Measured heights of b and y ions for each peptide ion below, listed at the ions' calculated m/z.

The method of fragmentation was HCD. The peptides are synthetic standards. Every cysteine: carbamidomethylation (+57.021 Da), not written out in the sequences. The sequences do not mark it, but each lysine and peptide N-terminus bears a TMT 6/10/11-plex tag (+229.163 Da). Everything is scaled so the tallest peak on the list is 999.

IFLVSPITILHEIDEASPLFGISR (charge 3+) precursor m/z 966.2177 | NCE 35
175.119 | 158 = y1; 262.151 | 42 = y2; 343.254 | 263 = b1; 375.235 | 11 = y3; 432.257 | 105 = y4; 474.269 | 11 = y9²⁺; 490.323 | 221 = b2; 579.325 | 84 = y5
603.407 | 368 = b3; 702.475 | 620 = b4; 732.463 | 126 = b11²⁺; 785.897 | 126 = y14²⁺; 789.507 | 999 = b5; 796.984 | 231 = b12²⁺; 842.439 | 21 = y15²⁺; 853.526 | 63 = b13²⁺
876.494 | 210 = y8; 886.560 | 21 = b6; 911.040 | 105 = b14²⁺; 947.531 | 294 = y9; 975.561 | 63 = b15²⁺; 999.644 | 200 = b7; 1011.080 | 42 = b16²⁺; 1054.573 | 63 = y19²⁺
1076.573 | 431 = y10; 1098.089 | 21 = y20²⁺; 1100.692 | 294 = b8; 1147.623 | 21 = y21²⁺; 1159.664 | 21 = b19²⁺; 1191.600 | 463 = y11; 1213.776 | 137 = b9; 1277.699 | 84 = y23²⁺
1304.684 | 631 = y12; 1326.860 | 242 = b10; 1433.727 | 463 = y13; 1570.786 | 358 = y14; 1683.870 | 126 = y15; 1796.954 | 21 = y16; 1898.002 | 21 = y17

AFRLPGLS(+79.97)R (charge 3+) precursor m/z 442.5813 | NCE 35
175.119 | 120 = y1; 301.207 | 210 = b1; 302.692 | 999 = b3²⁺; 359.234 | 130 = b4²⁺; 407.760 | 20 = b5²⁺; 436.271 | 170 = b6²⁺; 448.276 | 260 = b2; 492.813 | 70 = b7²⁺

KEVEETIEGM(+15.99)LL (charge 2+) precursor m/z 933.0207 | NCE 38
132.102 | 10 = y1; 245.186 | 110 = y2; 392.221 | 20 = y3; 587.428 | 80 = b1; 587.840 | 989 = b6²⁺; 644.382 | 420 = b7²⁺; 708.903 | 519 = b8²⁺; 716.471 | 90 = b2
737.414 | 999 = b9²⁺; 810.931 | 110 = b10²⁺; 815.539 | 60 = b3; 944.582 | 70 = b4; 1073.624 | 110 = b5; 1174.672 | 150 = b6; 1287.756 | 50 = b7; 1416.799 | 50 = b8
1473.820 | 40 = b9

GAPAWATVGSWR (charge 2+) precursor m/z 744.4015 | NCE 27
175.119 | 270 = y1; 287.192 | 170 = b1; 358.229 | 999 = b2; 361.198 | 60 = y2; 455.282 | 30 = b3; 505.252 | 70 = y4; 526.319 | 100 = b4; 601.309 | 40 = y11²⁺
604.320 | 30 = y5; 705.368 | 130 = y6; 712.398 | 240 = b5; 776.405 | 120 = y7; 783.435 | 90 = b6; 884.483 | 110 = b7; 962.484 | 70 = y8; 983.551 | 150 = b8
1127.605 | 70 = b10; 1130.574 | 559 = y10; 1201.611 | 80 = y11; 1313.684 | 60 = b11